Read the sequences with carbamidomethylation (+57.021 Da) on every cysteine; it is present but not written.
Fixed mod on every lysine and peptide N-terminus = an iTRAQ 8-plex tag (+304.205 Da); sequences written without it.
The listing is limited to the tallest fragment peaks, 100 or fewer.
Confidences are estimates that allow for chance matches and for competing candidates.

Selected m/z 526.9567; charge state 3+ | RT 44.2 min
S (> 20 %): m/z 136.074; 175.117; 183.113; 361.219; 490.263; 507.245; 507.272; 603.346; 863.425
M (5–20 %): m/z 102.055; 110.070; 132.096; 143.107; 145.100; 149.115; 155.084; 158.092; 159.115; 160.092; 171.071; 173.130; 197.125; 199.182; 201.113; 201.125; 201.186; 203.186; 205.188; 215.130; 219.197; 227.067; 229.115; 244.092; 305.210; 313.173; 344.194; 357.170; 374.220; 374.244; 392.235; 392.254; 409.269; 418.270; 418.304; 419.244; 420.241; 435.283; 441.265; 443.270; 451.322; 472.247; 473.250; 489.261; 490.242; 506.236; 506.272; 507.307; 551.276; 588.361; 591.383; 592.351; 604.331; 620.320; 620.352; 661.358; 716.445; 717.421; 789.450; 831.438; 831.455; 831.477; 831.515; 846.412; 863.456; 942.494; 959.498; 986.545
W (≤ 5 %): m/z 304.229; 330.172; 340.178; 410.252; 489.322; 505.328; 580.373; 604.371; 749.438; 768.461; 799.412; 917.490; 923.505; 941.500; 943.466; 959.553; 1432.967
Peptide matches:
1) SDIQDLLESVR (99%)
Formula: C60[13C]7H115N18[15N]O24
Precursor error: -5.4 ppm
Intensity explained: 35%
Protein match: Cytospin-A (SPECC1L, A0ABI8A9N0)
Residues: 639-649
Species: Felis catus
Measured neutral mass: 1577.848 Da
Stretches of unproven order: S1-D2, D5-L6, S9-V10
Peak assignments: immonium E 102.055 | y(1)-NH3 158.092 | y(1) 175.117 | whole tag 305.210 | y(3)-NH3 344.194 | y(3) 361.219 | y(4)-H2O 472.247 | b(2)-H2O 489.261 | y(4) 490.263 | b(2) 507.272 | a(3) 592.351 | y(5) 603.346 | b(3) 620.352 | y(7) 831.455 | b(5)-NH3 846.412 | y(8)-H2O 941.500 | y(8)-NH3 942.494

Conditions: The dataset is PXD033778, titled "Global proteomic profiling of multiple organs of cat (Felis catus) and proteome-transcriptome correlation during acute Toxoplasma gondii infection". The sample analysed here came from Felis catus. Conditions of this sample: time: 7 days post-infection. The peptides come from proteins digested with trypsin. For these measurements the instrument was TripleTOF 5600.